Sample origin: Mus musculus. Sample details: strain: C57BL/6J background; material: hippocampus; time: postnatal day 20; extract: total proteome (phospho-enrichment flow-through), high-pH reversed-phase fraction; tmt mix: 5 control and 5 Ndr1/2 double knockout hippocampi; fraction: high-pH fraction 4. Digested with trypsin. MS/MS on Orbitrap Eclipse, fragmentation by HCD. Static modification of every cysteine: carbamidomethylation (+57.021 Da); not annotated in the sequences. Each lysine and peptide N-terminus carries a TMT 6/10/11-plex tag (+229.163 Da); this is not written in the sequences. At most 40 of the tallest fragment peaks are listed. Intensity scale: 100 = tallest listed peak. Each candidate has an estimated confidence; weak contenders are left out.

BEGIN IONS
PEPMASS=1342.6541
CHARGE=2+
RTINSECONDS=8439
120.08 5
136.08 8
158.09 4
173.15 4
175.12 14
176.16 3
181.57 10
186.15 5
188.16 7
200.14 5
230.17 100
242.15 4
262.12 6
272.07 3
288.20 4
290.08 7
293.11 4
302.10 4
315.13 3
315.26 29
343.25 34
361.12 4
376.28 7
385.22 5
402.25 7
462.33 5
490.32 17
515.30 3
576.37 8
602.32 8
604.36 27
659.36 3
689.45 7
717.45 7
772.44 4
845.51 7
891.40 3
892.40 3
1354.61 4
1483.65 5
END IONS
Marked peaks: 175.12 -> y1 +R | 288.20 -> y2 +I | 402.25 -> y3 +N | 602.32 -> y5 +AE | 891.40 -> y7 +CE | 343.25 -> b1 +I | 490.32 -> b2 +F | 604.36 -> b3 +N | 717.45 -> b4 +I | 845.51 -> b5 +Q | 158.09 -> y1-NH3 | 385.22 -> y3-NH3 | 315.26 -> a1 | 462.33 -> a2 | 576.37 -> a3 | 689.45 -> a4 | 242.15 -> internal IQ | 262.12 -> internal FN | 272.07 -> internal EC-H2O | 290.08 -> internal EC | 293.11 -> internal YE | 302.10 -> internal DEG | 315.13 -> internal AEN | 361.12 -> internal CEA | 120.08 -> imm. F | 136.08 -> imm. Y | 230.17 -> whole tag | 892.40 -> y7 13C
Top hit: IFNIQLEDEGLYECEAENIR
Estimated confidence: near certain
Precursor error: -2.5 ppm
Matched intensity: 85%
Backbone bonds with an ion: 10 of 19
From protein: Contactin-1 (Cntn1, P12960)
Organism: Mus musculus
Residues the ladder does not order: L6-E13, C14-E15, A16-E17